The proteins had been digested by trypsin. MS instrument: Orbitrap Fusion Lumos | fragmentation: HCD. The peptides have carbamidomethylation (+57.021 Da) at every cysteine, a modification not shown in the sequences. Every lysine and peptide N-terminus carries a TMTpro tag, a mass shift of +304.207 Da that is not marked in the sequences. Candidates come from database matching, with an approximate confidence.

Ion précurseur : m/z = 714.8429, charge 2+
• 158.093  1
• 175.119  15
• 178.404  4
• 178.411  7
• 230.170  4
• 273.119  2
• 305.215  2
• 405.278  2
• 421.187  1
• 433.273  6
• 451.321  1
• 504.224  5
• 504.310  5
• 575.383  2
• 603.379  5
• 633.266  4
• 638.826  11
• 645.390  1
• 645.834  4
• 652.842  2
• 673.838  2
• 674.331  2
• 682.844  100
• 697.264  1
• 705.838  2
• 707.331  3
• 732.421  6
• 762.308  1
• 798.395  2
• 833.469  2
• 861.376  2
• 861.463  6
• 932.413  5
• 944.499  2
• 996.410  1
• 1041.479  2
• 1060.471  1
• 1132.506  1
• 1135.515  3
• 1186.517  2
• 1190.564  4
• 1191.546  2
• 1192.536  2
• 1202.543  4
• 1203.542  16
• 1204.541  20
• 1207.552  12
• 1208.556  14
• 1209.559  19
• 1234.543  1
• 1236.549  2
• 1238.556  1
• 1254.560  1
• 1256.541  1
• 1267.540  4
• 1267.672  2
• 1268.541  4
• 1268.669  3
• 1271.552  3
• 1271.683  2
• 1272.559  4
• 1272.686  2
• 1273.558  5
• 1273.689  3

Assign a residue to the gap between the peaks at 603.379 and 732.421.
The spacing comes out at 129.042. That corresponds to glutamate (E), residue mass 129.043.

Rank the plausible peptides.
* QAVEEM(ox)MDR, probability 95%

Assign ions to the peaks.
158.093 [y_1-NH3], 175.119 [y_1], 273.119 [y_2-NH3], 305.215 [cleaved tag], 405.278 [a_1], 421.187 [y_3], 433.273 [b_1], 504.224 [y_4-CH4SO], 504.310 [b_2], 575.383 [a_3], 603.379 [b_3], 633.266 [y_5-CH4SO], 682.844 [prec-CH4SO++], 697.264 [y_5], 705.838 [prec-H2O++], 732.421 [b_4], 762.308 [y_6-CH4SO], 833.469 [a_5], 861.376 [y_7-CH4SO], 861.463 [b_5], 932.413 [y_8-CH4SO], 944.499 [b_6-CH4SO], 996.410 [y_8], 1190.564 [b_8-CH4SO], 1236.549 [b_8-H2O], 1254.560 [b_8]

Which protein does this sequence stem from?
Shootin-1 (SHTN1, A0MZ66), residues 408 to 416.